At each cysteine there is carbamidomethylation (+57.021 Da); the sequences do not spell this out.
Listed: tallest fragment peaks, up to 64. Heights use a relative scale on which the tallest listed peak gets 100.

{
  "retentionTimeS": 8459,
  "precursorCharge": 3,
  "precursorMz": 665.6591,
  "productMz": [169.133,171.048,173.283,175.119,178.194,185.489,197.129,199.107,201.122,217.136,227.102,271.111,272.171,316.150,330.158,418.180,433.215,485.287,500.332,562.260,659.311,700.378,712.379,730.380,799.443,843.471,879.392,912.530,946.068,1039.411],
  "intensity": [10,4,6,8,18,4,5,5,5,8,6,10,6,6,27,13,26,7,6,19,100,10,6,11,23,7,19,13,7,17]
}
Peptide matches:
1) LMGILSDLLCGYPEGGGSR 0.90
PTMs: only the fixed ones | Chemical formula: C85H139N23O28S2 | Share of listed intensity explained: 66% | Cleavages seen: 8 of 18 | Species: Homo sapiens | Residues whose order the peaks leave open: L1-D7, G11-Y12, G15-S18
Labelled peaks:
175.12 y1
199.11 PE-CO internal
201.12 LS internal
217.14 a2
227.10 PE internal
316.15 LSD internal
330.16 y7^2
433.22 y5
562.26 y6
659.31 y7
712.38 b7-H2O
730.38 b7
843.47 b8
879.39 y9
1039.41 y10

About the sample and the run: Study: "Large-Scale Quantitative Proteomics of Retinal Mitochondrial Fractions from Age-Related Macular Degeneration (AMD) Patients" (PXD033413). organism=Homo sapiens. Sample details: material: retinal pigment epithelium, organelle-enriched fraction; clinical group: early AMD (Minnesota Grading System stage 2). Proteins were digested with trypsin. Run on Orbitrap Fusion Lumos.